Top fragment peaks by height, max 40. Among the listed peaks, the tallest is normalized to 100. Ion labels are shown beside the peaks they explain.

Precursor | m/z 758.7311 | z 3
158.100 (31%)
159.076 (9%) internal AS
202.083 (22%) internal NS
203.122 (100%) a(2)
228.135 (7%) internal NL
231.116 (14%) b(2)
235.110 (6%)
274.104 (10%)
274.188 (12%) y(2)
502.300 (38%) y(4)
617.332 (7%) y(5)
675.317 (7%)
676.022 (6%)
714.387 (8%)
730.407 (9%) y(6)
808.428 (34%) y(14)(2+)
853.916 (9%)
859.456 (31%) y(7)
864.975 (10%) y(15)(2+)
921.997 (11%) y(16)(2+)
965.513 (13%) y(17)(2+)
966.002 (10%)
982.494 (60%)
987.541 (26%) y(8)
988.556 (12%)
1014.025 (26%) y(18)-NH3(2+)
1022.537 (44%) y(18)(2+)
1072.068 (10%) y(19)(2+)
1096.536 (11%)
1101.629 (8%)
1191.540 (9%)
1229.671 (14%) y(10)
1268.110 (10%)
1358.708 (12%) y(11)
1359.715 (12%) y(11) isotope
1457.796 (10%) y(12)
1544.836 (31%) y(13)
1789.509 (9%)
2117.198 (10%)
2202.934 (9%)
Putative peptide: MVNSNLASVEELKEIDVEVR (firm, 99%)
Modified residues: none
Backbone bonds with an ion: 16 of 19
Order not shown by the fragments: E11-L12, V17-E18, V19-R20

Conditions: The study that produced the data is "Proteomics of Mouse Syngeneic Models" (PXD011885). The sample derives from Mus musculus. Recorded for this sample: strain: A20; tumor type: B cell lymphoma; extract: membrane-enriched fraction. The proteins were cleaved with trypsin. Precursors were fragmented using HCD; instrument: Q Exactive.